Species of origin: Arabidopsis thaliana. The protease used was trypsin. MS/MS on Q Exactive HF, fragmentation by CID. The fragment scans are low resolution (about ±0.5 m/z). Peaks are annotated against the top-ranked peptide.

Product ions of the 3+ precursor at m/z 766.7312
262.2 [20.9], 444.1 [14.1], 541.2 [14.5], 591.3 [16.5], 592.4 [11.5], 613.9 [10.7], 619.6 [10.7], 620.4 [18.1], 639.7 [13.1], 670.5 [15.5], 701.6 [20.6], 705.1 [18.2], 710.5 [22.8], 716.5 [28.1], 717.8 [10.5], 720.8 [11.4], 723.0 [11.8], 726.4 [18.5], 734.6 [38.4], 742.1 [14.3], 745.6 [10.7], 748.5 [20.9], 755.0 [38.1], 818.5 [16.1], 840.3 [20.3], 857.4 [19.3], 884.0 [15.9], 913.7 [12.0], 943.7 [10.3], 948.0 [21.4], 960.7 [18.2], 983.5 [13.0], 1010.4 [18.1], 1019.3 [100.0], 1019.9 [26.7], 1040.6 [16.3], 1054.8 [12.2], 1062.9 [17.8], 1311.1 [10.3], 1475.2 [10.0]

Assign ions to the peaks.
262.2 [y2 +SR]; 619.6 [y6]; 734.6 [y7 +D]; 960.7 [y9 +LL]; 613.9 [y17^3+]; 620.4 [b11^2+]; 726.4 [b13^2+ +VL]; 884.0 [b16^2+ +LDS]; 948.0 [b17^2+ +Q]; 983.5 [b18^2+ +A]; 1019.3 [b19^2+ +A]; 1062.9 [b20^2+ +S]; 716.5 [y7-H2O]; 717.8 [b13-H2O^2+]; 1010.4 [b19-H2O^2+]

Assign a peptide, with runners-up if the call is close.
DC[+57.0215]IAVHTLLDTVLLDSQAASR
Confidence in the match: very high

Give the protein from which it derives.
N-terminal acetyltransferase A complex auxiliary subunit NAA15 (NAA15, Q8VZM1), residues 812 to 832; it is shared, with other genes numbering 1.